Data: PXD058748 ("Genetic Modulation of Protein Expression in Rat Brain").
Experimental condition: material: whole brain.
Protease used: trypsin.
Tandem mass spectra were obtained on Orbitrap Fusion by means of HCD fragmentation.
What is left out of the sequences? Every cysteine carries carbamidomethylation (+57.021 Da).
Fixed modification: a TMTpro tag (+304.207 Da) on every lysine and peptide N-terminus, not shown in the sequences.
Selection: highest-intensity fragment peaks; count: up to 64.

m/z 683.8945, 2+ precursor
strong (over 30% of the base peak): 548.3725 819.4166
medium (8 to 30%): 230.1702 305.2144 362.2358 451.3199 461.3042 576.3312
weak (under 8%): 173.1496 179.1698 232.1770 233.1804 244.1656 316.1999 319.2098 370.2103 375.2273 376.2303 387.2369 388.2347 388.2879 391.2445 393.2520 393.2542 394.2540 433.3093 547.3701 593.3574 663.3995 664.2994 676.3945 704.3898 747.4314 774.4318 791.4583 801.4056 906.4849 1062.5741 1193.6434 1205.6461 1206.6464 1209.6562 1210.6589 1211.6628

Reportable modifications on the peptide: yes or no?
No, none.

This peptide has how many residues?
The peptide has 7 residues.

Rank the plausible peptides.
#1 GVDQDPK [very high, 99%]

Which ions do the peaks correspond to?
451.3199: y1, 548.3725: y2, 663.3995: y3, 791.4583: y4, 906.4849: y5, 362.2358: b1, 461.3042: b2, 576.3312: b3, 704.3898: b4, 819.4166: b5, 774.4318: y4-NH3, 801.4056: b5-H2O, 433.3093: a2, 676.3945: a4, 305.2144: cleaved tag

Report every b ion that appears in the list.
b1, b2, b3, b4 and b5.

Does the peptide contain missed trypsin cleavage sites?
None were missed.